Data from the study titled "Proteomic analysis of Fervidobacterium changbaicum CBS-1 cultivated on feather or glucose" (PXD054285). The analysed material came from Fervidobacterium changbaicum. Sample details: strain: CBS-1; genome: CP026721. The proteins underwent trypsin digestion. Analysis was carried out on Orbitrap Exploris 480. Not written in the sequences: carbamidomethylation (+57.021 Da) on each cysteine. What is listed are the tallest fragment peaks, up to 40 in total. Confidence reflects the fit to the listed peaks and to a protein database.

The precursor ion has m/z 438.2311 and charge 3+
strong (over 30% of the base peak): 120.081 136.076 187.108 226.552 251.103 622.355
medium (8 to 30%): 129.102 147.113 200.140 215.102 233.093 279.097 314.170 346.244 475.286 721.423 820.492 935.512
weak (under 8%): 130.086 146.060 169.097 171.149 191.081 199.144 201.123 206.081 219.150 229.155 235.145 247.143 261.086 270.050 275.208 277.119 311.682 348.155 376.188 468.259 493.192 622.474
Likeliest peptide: DYVDVVFEAKK - 99%
Modifications: none | Molecular formula: C61H93N13O19 | Intensity explained: 86% | Backbone bonds with an ion: 9 of 10 | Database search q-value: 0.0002 | Source protein: PTS fructose transporter subunit IIBC (CBS1_05285, A0ABX5QRU9) | Protein positions: 103-113 | Order taken from the database: D1-Y2
Ions assigned: 120.081 = imm. F, 129.102 = y(1)-H2O, 130.086 = y(1)-NH3, 136.076 = imm. Y, 147.113 = y(1), 171.149 = int VV-CO, 187.108 = int VD-CO, 199.144 = int VV, 200.140 = int AK, 215.102 = int VD, 219.150 = int VF-CO, 247.143 = int VF, 251.103 = a(2), 261.086 = b(2)-H2O, 275.208 = y(2), 277.119 = int FE, 279.097 = b(2), 311.682 = y(5)++, 314.170 = int VDV, 346.244 = y(3), 348.155 = int FEA, 376.188 = int VFE, 468.259 = y(8)++, 475.286 = y(4), 493.192 = b(4), 622.355 = y(5), 721.423 = y(6), 820.492 = y(7), 935.512 = y(8)